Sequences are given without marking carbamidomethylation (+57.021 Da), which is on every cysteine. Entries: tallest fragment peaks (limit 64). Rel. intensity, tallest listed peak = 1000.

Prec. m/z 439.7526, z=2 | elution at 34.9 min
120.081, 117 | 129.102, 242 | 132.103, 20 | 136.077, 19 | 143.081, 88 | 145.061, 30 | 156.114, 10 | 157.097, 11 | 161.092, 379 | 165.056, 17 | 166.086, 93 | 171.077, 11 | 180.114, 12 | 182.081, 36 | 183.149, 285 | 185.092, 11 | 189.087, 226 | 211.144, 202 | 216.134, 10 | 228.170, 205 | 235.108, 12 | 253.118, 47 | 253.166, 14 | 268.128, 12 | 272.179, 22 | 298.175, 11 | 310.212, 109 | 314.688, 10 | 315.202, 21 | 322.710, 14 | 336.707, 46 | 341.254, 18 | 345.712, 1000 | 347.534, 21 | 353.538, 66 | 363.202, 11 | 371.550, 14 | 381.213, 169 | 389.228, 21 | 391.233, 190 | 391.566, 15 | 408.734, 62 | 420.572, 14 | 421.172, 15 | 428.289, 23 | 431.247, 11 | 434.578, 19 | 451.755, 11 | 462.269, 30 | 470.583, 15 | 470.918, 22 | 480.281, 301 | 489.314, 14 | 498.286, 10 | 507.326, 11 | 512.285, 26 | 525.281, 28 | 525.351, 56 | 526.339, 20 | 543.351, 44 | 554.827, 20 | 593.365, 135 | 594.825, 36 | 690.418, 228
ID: TSPIVKSF
Confidence in the match: firm, 99%
Modifications: none
Chemical formula: C41H67N9O12
Bonds covered: 7 of 7
Neutral mass: 877.491 Da
Termini: one end was not made by the enzyme
Peak labels: 166.086 -> y1, 253.118 -> y2, 381.213 -> y3, 480.281 -> y4, 593.365 -> y5, 690.418 -> y6, 345.712 -> y6^2, 389.228 -> y7^2, 189.087 -> b2, 235.108 -> y2-H2O, 363.202 -> y3-H2O, 462.269 -> y4-H2O, 336.707 -> y6-H2O^2, 171.077 -> b2-H2O, 268.128 -> b3-H2O, 161.092 -> a2, 157.097 -> internal SP-CO, 183.149 -> internal PI-CO, 185.092 -> internal SP, 211.144 -> internal PI, 216.134 -> internal KS, 228.170 -> internal VK, 298.175 -> internal SPI, 310.212 -> internal PIV, 315.202 -> internal VKS, 341.254 -> internal IVK, 428.289 -> internal IVKS, 120.081 -> imm F

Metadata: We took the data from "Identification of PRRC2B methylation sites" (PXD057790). Biological source: Homo sapiens. Sample conditions: strain: HEK 293T; extract: chymotrypsin digest. Protease used: chymotrypsin. Spectra were recorded on Q Exactive using HCD fragmentation.